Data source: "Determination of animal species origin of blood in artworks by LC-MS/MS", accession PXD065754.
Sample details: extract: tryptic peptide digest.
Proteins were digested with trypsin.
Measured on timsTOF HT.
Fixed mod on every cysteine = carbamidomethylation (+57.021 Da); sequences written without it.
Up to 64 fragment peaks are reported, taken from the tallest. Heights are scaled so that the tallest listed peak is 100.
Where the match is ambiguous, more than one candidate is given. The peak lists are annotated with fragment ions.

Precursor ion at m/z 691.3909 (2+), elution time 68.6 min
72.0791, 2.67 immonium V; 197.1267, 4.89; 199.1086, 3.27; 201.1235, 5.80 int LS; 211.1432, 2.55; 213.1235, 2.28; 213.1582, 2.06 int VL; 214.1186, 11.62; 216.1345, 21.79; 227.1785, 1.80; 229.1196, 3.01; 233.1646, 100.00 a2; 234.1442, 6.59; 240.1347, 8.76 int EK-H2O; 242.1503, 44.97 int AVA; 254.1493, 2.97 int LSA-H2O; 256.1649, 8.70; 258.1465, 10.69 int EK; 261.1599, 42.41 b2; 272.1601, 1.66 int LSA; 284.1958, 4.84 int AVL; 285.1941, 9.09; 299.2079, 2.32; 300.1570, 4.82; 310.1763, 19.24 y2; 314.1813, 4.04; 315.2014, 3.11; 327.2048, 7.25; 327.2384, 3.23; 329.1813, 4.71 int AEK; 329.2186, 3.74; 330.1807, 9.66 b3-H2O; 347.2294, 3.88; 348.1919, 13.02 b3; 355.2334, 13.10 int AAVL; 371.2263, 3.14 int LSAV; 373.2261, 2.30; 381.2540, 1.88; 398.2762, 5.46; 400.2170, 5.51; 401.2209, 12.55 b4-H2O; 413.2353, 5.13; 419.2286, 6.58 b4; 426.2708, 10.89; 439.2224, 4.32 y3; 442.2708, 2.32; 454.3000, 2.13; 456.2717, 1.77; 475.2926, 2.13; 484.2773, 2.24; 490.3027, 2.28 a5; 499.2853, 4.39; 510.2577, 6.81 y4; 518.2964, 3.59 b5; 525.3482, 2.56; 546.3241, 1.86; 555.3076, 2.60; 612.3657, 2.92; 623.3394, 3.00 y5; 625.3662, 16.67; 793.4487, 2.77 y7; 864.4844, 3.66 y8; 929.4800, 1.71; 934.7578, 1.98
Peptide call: FLSAVAAVLAEKY 0.99
PTMs: none | Precursor error: +1.4 ppm | Bonds covered: 9 of 12 | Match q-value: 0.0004 | Observed mass: 1380.767 Da | Peptide ends: one end was not made by the enzyme | Residues the ladder does not order: F1-L2, A7-V8, K12-Y13